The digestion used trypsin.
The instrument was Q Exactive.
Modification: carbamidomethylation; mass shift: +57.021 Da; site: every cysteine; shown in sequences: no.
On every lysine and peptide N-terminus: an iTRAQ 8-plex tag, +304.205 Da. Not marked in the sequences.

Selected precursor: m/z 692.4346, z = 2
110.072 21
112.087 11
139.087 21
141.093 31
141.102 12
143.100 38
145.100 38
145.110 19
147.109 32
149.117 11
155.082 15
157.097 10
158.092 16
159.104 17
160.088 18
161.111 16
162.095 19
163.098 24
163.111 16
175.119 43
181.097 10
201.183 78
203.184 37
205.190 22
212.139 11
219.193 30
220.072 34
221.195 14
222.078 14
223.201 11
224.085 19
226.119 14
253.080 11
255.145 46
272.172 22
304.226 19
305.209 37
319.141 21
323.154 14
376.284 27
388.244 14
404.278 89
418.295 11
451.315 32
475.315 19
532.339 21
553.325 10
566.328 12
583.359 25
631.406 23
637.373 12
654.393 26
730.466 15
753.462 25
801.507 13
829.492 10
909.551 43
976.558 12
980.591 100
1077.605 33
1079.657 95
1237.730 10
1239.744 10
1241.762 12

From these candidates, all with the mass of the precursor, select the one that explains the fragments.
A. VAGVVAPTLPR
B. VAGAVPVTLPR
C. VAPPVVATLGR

The answer is A.

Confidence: very high, 99%
Peak assignments:
  980.591 y10
  404.278 b1
  255.145 y2-NH3
  175.119 y1
  909.551 y9
  376.284 a1
  654.393 y6
  753.462 y7
  583.359 y5
  631.406 b4
  272.172 y2
  532.339 b3
  475.315 b2
  158.092 y1-NH3
  730.466 b5
  801.507 b6
  637.373 y6-NH3
  566.328 y5-NH3
  112.087 imm(R-NH3)